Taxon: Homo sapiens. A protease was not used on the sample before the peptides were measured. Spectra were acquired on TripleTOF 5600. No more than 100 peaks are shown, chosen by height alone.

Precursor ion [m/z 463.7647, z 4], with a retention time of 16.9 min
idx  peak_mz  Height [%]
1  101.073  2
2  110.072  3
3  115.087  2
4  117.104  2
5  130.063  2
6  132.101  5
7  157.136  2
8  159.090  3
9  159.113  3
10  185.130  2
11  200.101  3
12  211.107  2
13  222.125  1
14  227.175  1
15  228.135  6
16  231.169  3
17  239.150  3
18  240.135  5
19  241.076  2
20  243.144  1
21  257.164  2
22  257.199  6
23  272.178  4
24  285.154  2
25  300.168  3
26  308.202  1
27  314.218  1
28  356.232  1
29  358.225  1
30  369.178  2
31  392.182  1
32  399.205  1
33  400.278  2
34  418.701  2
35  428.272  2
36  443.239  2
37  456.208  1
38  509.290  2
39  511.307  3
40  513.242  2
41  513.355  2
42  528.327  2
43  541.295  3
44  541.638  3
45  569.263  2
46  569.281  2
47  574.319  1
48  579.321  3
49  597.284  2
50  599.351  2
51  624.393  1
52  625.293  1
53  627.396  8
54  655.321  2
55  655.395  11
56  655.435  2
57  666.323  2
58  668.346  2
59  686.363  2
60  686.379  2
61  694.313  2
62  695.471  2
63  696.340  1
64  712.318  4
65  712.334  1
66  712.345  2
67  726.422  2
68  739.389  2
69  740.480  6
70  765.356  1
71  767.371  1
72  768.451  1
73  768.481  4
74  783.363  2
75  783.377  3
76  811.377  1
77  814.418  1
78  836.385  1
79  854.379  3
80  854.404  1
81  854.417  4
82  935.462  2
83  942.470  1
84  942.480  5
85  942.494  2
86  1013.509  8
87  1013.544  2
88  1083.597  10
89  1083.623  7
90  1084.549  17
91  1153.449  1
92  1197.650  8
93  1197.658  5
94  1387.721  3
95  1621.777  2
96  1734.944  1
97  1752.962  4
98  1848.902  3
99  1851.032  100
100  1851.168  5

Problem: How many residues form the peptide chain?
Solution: Residues: 17.

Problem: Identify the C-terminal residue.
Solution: It is leucine or isoleucine (L/I).

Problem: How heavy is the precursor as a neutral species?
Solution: 1851.030 Da, from (m/z − 1.00728) × 4.

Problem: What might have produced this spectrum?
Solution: VQKWLLAAGAQKCHSVI - 0.99

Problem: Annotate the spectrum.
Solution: 110.07 -> immonium H | 132.10 -> y1 | 159.09 -> immonium W | 211.11 -> b2-17 | 228.14 -> b2 | 231.17 -> y2 | 356.23 -> b3 | 399.21 -> y7-17^2 | 443.24 -> y8^2 | 541.30 -> b15^3 | 574.32 -> b16^3 | 627.40 -> a5 | 655.40 -> b5 | 668.35 -> y6-18 | 686.36 -> y6 | 740.48 -> a6 | 768.48 -> b6 | 814.42 -> y7 | 942.48 -> y9 | 1013.51 -> y10 | 1084.55 -> y11 | 1197.65 -> y12 | 1734.94 -> y16-18 | 1752.96 -> y16

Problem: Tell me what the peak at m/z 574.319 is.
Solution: m/z 574.319 is due to b16^3, that is, the first 16 residues (VQKWLLAAGAQKCHSV), charge 3+.

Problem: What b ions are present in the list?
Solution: b2, b3, b5, b6, b15 and b16.

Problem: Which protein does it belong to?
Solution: Tripeptidyl-peptidase 1 (TPP1, O14773), residues 99 to 115.

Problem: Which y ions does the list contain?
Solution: y1, y2, y6, y7, y8, y9, y10, y11, y12 and y16.